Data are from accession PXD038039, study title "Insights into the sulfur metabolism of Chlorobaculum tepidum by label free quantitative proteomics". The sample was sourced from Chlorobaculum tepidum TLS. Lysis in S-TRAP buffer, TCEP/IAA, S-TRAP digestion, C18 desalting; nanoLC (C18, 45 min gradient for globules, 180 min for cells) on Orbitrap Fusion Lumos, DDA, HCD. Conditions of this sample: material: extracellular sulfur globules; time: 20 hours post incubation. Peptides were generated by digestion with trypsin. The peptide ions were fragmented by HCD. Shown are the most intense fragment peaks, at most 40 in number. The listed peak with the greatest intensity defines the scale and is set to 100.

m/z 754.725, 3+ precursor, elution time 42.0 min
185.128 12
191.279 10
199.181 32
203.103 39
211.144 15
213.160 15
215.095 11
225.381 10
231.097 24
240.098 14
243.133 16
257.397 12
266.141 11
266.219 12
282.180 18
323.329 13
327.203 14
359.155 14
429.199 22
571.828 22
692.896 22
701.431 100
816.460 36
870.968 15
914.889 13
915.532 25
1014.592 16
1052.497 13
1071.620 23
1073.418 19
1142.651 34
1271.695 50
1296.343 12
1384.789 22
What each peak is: a2 = 203.103 | b2 = 231.097 | IE internal = 243.133 | PTK internal = 327.203 | b3 = 359.155 | y11++ = 571.828 | y13++ = 692.896 | y6 = 701.431 | y7 = 816.460 | y16++ = 870.968 | y8 = 915.532 | y9 = 1014.592 | y10 = 1071.620 | y11 = 1142.651 | y12 = 1271.695 | y13 = 1384.789
Candidate: TEQYENLIEAGVVDPTKVTR (99%)
Elemental formula: C98H160N26O35
Theoretical neutral mass: 2261.1539 Da
Bonds covered: 11 of 19
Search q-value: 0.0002
Protein match: Chaperonin GroEL (groEL, Q8KF02)
Taxon: Chlorobaculum tepidum
Precursor neutral mass: 2261.153 Da
Stretches of unproven order: T1-E2, E5-L7, P15-R20